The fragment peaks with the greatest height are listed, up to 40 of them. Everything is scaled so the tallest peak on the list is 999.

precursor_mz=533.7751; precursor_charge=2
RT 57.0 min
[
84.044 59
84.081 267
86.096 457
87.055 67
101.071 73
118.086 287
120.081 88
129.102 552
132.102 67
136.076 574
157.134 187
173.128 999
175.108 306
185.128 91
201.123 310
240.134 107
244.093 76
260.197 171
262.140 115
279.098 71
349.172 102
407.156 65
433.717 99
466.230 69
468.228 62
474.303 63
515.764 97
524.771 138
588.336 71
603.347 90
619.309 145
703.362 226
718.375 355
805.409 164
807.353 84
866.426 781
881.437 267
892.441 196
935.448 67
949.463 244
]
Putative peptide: KIFDDVSSGV (99%)
Modifications: none | Theoretical neutral mass: 1065.5342 Da | Mass error: +1.3 ppm | Backbone bonds with an ion: 5 of 9 | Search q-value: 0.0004 | From protein: ADP-ribosylation factor GTPase-activating protein 1 (ARFGAP1, Q8N6T3) | Species: Homo sapiens | Order not fixed by the main ion series: K1-D5
Assignments:
86.096 → immonium L/I
718.375 → b(6)
175.108 → y(2)
118.086 → y(1)
84.081 → immonium K-NH3
949.463 → b(9)
892.441 → b(8)
805.409 → b(7)
619.309 → b(5)
524.771 → p-H2O++
262.140 → y(3)
349.172 → y(4)
120.081 → immonium F
807.353 → y(8)-H2O
466.230 → b(9)-H2O++
Probable second peptide in the scan: SLYDQAEKL, charge 2, m/z 533.78; its peaks: y(1) 132.102, b(2) 201.123, y(2) 260.197, y(5) 588.336, y(6) 703.362, y(7) 866.426, b(8) 935.448

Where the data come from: The sample originates from Homo sapiens. Sample conditions: run type: fraction series; strain: SK-N-MC expressing HLA-A*02:01; material: cells; health: Ewing sarcoma; treatment: interferon gamma; dose: 100 IU/mL; time: 24 h; extract: HLA class I peptides (bb7.2 immunoprecipitation); fraction: 7. The spectra come from peptides that were not subjected to protease digestion. Spectra from Orbitrap Fusion, fragmentation method HCD.